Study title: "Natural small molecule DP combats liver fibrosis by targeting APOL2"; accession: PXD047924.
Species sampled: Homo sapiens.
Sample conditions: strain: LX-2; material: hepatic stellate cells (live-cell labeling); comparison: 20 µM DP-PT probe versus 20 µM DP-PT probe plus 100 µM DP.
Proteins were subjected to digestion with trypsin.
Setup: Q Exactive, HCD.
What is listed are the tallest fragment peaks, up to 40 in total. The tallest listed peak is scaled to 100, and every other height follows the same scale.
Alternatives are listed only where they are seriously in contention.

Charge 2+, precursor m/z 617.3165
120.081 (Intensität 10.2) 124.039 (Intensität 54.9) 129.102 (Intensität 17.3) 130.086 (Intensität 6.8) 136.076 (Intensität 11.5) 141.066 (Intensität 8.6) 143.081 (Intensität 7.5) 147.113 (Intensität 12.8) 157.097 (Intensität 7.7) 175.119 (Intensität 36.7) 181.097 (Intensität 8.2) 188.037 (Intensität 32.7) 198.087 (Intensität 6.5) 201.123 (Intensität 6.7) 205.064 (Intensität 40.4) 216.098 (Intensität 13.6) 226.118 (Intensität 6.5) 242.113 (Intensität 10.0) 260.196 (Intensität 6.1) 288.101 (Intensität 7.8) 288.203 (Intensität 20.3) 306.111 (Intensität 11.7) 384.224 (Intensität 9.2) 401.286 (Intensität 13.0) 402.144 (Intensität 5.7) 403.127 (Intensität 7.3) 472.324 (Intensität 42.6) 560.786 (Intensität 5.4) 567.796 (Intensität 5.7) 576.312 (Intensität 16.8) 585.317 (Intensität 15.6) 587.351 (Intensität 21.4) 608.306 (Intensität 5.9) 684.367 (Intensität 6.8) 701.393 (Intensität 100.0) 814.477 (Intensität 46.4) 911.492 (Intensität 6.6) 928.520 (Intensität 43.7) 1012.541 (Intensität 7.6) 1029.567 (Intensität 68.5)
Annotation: nothing assigned
Sequence: unassigned
Precursor neutral mass: 1232.618 Da